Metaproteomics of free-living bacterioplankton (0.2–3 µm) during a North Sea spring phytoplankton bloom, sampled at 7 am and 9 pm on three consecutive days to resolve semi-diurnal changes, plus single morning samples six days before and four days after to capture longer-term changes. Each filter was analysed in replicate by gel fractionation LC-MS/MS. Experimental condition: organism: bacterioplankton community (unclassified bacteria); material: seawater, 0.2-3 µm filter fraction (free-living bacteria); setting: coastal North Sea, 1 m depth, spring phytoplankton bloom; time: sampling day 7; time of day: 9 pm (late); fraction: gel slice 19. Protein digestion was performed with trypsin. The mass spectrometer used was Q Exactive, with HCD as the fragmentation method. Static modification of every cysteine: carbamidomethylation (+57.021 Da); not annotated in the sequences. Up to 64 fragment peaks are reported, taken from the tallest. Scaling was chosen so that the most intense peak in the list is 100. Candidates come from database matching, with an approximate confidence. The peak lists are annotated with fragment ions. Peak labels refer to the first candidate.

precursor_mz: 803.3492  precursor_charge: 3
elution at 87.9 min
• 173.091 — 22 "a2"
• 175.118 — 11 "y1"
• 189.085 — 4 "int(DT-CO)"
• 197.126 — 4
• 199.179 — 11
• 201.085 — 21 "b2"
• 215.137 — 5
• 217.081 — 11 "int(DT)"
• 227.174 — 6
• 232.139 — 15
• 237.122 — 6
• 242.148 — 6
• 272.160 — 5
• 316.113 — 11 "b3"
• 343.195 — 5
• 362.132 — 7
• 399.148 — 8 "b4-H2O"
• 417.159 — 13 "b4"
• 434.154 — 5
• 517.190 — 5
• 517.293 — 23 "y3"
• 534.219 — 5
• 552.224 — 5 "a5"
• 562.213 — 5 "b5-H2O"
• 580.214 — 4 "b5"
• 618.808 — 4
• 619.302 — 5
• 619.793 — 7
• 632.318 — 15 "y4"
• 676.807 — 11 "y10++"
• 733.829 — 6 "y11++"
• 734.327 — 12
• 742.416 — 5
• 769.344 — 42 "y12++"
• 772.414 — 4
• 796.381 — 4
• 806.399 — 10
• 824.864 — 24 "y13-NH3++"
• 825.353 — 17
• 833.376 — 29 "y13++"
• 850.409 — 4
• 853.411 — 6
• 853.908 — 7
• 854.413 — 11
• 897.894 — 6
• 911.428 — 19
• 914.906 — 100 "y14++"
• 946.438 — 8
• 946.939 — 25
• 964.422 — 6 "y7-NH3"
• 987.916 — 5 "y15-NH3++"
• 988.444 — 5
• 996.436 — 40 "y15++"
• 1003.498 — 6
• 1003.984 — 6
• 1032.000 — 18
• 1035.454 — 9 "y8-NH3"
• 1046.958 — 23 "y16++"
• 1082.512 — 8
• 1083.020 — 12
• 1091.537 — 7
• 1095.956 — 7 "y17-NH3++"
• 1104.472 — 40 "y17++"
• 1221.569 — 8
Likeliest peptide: AEDTYYQANNWAAYDDWRR [99%]
Modified residues: none
Formula: C107H142N30O35
Monoisotopic mass: 2407.0254 Da
Share of listed intensity explained: 61%
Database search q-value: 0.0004
Observed mass: 2407.026 Da